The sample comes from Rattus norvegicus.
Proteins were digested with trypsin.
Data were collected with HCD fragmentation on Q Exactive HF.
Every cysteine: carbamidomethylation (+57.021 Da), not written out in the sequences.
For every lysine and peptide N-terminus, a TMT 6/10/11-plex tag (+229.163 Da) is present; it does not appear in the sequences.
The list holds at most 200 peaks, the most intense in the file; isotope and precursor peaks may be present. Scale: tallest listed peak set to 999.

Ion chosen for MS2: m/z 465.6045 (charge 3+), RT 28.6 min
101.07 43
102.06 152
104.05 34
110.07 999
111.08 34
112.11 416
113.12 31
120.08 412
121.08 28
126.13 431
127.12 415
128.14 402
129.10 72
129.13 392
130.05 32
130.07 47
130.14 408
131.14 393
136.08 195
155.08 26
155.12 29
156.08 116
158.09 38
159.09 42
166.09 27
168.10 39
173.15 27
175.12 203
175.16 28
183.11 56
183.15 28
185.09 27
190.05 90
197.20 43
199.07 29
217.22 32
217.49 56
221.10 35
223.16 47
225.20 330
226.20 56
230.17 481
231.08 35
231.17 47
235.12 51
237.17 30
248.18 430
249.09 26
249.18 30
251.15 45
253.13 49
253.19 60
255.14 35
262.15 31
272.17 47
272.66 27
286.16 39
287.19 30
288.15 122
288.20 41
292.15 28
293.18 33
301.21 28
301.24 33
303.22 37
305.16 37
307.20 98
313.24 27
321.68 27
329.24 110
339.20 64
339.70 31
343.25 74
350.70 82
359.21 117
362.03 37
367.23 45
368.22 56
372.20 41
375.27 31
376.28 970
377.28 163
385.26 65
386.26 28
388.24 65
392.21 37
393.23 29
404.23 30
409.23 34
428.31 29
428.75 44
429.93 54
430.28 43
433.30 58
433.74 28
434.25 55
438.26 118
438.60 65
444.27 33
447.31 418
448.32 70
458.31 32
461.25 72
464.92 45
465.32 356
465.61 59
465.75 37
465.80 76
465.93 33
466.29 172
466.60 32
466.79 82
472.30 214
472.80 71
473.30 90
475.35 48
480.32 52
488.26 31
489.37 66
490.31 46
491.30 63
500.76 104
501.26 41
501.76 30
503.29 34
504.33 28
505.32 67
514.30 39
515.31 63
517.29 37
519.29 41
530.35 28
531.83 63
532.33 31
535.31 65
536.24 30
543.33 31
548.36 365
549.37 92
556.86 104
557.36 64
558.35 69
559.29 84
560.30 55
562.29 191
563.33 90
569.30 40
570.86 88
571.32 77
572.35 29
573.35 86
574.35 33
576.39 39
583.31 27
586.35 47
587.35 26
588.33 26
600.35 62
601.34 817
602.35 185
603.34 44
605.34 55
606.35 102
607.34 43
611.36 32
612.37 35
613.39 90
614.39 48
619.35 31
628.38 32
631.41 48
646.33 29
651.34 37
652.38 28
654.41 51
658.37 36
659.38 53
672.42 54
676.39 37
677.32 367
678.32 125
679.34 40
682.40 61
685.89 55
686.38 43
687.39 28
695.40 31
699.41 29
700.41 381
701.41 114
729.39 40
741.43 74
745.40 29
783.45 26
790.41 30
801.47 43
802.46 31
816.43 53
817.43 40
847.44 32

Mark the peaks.
m/z 376.28: y1 +K
m/z 447.31: y2 +A
m/z 548.36: y3 +T
m/z 695.40: y4 +M(+15.99)
m/z 359.21: b1 +E
m/z 472.30: b2 +L
m/z 601.34: b3 +E
m/z 700.41: b4 +V
m/z 847.44: b5 +M(+15.99)
m/z 530.35: y3-H2O
m/z 339.20: y4-H2O++
m/z 682.40: b4-H2O
m/z 783.45: b5-CH4SO
m/z 573.35: a3
m/z 672.42: a4
m/z 102.06: immonium E
m/z 104.05: immonium M
m/z 230.17: intact tag
m/z 126.13: reporter ion
m/z 127.12: reporter ion
m/z 128.14: reporter ion
m/z 129.13: reporter ion
m/z 130.14: reporter ion
m/z 131.14: reporter ion
m/z 231.17: intact tag iso1
m/z 339.70: y4-H2O++ iso1
m/z 377.28: y1 iso1
m/z 448.32: y2 iso1
m/z 549.37: y3 iso1
m/z 602.35: b3 iso1
m/z 603.34: b3 iso2
m/z 701.41: b4 iso1

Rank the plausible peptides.
ELEVM(+15.99)TAK
Estimated confidence: high

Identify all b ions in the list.
b1, b2, b3, b4 and b5.